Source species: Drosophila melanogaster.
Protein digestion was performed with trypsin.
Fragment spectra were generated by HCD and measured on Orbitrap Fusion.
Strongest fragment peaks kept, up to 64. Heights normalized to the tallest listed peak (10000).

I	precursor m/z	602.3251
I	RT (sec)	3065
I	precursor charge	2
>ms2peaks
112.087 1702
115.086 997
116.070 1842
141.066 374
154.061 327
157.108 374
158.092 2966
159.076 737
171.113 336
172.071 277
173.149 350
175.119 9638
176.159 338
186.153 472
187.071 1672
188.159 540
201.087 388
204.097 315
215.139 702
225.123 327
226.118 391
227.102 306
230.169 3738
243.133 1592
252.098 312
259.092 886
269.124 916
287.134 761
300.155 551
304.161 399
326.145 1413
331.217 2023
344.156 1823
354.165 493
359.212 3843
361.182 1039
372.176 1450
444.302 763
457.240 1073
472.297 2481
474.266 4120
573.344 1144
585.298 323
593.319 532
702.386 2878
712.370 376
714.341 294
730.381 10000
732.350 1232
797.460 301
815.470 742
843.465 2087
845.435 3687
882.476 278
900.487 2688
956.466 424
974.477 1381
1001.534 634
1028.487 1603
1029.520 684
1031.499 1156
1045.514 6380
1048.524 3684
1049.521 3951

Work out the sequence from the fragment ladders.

Neutral precursor mass: 1202.636 Da, from m/z 602.3251 at charge 2+.

The y series is read from the C-terminus and starts from water plus a proton (19.018):
y1 175.119: +156.101 = R
y2 304.161: +129.042 = E
y3 361.182: +57.021 = G
y4 474.266: +113.084 = L/I
y6 732.350: +258.084 = perhaps E + E
y7 845.435: +113.085 = L/I
From the final y ion to the full peptide (MH+): 358.21 = E with the terminal +229.16

b ions read from the N-terminal end; the starting point is a proton (1.007):
b1 359.212: +358.205 = E with the terminal +229.16
b2 472.297: +113.085 = L/I
b4 730.381: +258.084 = perhaps E + E
b5 843.465: +113.084 = L/I
b6 900.487: +57.022 = G
b7 1029.520: +129.033 = E
Interval from the last b ion to the full peptide (MH+ less H2O): 156.11 = R

Partial sequence: [TMT6plex]-EL[258.084]LGER. Any L could be I.

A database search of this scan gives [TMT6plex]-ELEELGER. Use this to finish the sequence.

- EE: calculated 258.085, observed 258.084
Whole peptide: calculated 1202.635 Da, measured 1202.636.

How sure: 0.99
Assigned peaks: 175.119 = y1+, 304.161 = y2+, 361.182 = y3+, 474.266 = y4+, 732.350 = y6+, 845.435 = y7+, 359.212 = b1+, 472.297 = b2+, 730.381 = b4+, 843.465 = b5+, 900.487 = b6+, 1029.520 = b7+, 157.108 = y1-H2O+, 158.092 = y1-NH3+, 287.134 = y2-NH3+, 344.156 = y3-NH3+, 457.240 = y4-NH3+, 585.298 = y5-H2O+, 714.341 = y6-H2O+, 712.370 = b4-H2O+, 882.476 = b6-H2O+, 331.217 = a1+, 444.302 = a2+, 573.344 = a3+, 702.386 = a4+, 815.470 = a5+, 1001.534 = a7+, 593.319 = precursor-H2O++, 159.076 = int(GE-CO), 171.113 = int(LG), 187.071 = int(GE), 215.139 = int(LE-CO), 225.123 = int(LE-H2O), 243.133 = int(LE), 259.092 = int(EE), 300.155 = int(ELG), 354.165 = int(LEE-H2O), 372.176 = int(LEE), 112.087 = imm. R-NH3, 230.169 = whole tag